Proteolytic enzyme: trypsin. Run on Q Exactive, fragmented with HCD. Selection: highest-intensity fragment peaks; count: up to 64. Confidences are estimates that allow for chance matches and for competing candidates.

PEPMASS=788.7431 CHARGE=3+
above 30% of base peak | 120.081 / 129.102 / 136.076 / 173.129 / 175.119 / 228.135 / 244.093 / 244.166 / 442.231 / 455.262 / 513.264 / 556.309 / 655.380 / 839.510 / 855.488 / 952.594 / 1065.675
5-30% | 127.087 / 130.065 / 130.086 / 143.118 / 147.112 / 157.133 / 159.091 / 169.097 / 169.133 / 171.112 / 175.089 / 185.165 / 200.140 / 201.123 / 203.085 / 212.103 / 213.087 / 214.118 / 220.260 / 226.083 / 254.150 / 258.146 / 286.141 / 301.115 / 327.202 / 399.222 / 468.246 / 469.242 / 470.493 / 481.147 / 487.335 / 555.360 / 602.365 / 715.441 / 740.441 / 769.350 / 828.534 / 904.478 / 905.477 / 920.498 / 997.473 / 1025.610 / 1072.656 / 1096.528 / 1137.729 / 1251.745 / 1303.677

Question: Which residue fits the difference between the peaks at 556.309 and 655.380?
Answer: A gap of 99.071 fits valine (V), residue mass 99.068.

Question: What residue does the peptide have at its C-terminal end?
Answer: Lysine (K)

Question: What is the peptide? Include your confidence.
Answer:
  [-17.0265]-QIKDWDDLVNEGISIVTPNPK (prob. 99%)

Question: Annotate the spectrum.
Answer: 129.102 is y1-H2O, 130.086 is y1-NH3, 147.112 is y1, 159.091 is Imm-W, 228.135 is y4^2, 244.166 is y2, 258.146 is internal GIS, 301.115 is internal NEG, 327.202 is internal LVN, 442.231 is internal DLVN, 455.262 is y4, 468.246 is b4, 556.309 is y5, 655.380 is y6, 769.350 is b6, 855.488 is y8, 997.473 is b8, 1025.610 is y10, 1096.528 is b9

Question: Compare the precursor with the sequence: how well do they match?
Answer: We calculate m/z 788.7409, so the error is +2.8 ppm.

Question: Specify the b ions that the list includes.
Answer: b4, b6, b8 and b9.

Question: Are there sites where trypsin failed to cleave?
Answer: 1, C-terminal to K3.